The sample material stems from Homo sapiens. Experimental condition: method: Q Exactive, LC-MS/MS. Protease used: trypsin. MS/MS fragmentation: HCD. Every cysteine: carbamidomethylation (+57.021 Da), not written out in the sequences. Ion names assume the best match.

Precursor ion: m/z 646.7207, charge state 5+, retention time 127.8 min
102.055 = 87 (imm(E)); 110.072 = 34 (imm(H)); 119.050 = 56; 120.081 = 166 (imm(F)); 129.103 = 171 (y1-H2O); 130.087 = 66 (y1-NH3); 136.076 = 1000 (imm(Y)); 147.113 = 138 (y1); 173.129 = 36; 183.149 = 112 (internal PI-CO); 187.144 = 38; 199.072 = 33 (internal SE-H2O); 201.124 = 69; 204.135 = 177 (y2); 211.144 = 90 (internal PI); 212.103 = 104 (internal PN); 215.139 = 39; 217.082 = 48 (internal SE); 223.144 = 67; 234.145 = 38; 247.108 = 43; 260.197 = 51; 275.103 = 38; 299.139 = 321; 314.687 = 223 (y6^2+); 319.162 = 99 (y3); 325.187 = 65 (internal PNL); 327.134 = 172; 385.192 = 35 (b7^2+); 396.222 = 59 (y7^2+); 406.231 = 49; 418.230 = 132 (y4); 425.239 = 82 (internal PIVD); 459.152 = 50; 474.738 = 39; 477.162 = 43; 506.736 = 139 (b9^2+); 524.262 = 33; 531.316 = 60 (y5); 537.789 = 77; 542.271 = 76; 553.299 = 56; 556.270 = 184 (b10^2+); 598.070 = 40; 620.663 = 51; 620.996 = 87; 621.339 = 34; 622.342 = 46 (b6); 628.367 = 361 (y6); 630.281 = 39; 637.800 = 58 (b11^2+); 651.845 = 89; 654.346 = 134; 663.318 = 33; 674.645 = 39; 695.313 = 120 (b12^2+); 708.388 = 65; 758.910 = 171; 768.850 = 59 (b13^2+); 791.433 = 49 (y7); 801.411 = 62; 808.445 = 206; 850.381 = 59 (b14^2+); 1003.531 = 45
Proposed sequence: GLRGTHM(ox)ENVYDFYKPNLASEYPIVDGK
Probability: 99%
Theoretical neutral mass: 3228.5550 Da
Matched intensity: 62%
From protein: Hydroxymethylglutaryl-CoA synthase, mitochondrial (HMGCS2, P54868)
Species: Homo sapiens
Residues whose order the peaks leave open: G1-H6, E8-N9, K15-E21